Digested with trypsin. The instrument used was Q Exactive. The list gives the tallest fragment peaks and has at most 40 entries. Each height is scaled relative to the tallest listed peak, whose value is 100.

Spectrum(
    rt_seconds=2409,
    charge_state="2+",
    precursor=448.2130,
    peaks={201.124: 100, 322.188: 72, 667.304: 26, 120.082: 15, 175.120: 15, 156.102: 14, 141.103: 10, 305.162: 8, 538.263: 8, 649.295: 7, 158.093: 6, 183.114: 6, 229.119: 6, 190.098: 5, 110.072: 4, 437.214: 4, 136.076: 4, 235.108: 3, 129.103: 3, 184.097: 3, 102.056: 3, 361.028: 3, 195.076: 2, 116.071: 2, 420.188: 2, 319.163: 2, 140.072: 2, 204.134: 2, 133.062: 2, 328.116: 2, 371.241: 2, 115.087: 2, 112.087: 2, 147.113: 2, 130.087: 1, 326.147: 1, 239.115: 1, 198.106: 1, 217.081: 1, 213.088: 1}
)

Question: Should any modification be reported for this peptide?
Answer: Modifications to report: none.

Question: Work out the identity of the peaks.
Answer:
y1+	175.120
y2+	322.188
y3+	437.214
y4+	538.263
y5+	667.304
b2+	229.119
y1-NH3+	158.093
y2-NH3+	305.162
y3-NH3+	420.188
y5-H2O+	649.295
a2+	201.124
int TD	217.081
immonium E	102.056
immonium R-NH3	112.087
immonium F	120.082

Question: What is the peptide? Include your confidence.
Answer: DIETDFR
P(correct): 99%

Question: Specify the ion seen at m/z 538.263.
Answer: The annotation at m/z 538.263 is y4+, which stands for the last 4 residues (TDFR), charge 1+.

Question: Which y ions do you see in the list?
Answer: y1, y2, y3, y4 and y5.